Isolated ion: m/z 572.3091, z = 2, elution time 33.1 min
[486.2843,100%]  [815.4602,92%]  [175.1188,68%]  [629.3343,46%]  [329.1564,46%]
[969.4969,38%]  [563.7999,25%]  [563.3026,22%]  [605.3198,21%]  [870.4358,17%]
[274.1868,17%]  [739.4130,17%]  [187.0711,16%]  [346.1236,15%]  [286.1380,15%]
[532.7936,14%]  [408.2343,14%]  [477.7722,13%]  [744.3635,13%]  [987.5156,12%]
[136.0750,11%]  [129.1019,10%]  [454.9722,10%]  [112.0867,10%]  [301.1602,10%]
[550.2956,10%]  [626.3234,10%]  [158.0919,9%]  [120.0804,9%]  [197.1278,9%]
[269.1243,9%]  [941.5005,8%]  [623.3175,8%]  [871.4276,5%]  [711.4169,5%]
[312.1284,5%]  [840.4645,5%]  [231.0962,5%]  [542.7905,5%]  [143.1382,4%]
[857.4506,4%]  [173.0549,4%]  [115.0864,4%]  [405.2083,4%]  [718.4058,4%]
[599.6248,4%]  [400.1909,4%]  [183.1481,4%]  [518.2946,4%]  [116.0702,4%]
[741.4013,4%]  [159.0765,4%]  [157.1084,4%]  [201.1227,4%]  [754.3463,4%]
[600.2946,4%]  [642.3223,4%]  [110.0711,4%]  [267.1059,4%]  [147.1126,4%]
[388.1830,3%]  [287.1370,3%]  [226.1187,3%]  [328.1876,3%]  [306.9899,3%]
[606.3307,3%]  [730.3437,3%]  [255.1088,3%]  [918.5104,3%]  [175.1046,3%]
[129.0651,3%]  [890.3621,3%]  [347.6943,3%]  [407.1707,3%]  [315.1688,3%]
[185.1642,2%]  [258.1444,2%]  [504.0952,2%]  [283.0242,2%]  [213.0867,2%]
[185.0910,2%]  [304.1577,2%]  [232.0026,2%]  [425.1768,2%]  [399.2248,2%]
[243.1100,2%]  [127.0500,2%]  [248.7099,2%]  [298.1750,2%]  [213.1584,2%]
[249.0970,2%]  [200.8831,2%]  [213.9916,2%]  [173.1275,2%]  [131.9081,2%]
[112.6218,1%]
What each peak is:
y1 +R	175.12
y2 +E	304.16
y3 +T	405.21
y4 +L	518.29
y5 +S	605.32
y6 +L	718.41
y7 +P	815.46
y7^2	408.23
y8^2 +R	486.28
b2 +GD	173.05
b3 +R	329.16
b6 +PLS	626.32
b7 +L	739.41
b8 +T	840.46
b9 +E	969.50
y1-18	157.11
y1-17	158.09
y2-17	287.14
y3-17	388.18
y7-18^2	399.22
y8-17^2	477.77
b3-17	312.13
a3	301.16
a7	711.42
a9	941.50
prec-18^2	563.30
prec-17^2	563.80
int. LS-28	173.13
int. LS	201.12
int. TE-18	213.09
int. TE	231.10
int. PLS	298.18
immonium R-17	112.09
Putative peptide: GDRPLSLTER
Estimated probability: 99%
Mods: none
Formula: C47H82N16O17
Explained intensity: 60%
Bonds covered: 8 of 9
Protein match: Leucine-rich repeats and immunoglobulin-like domains protein 1 (LRIG1, Q96JA1)
Protein positions: 729-738
Neutral mass: 1142.604 Da
Residues the ladder does not order: G1-D2

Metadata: The sample material stems from Homo sapiens. The protease here was trypsin. The method of fragmentation was HCD.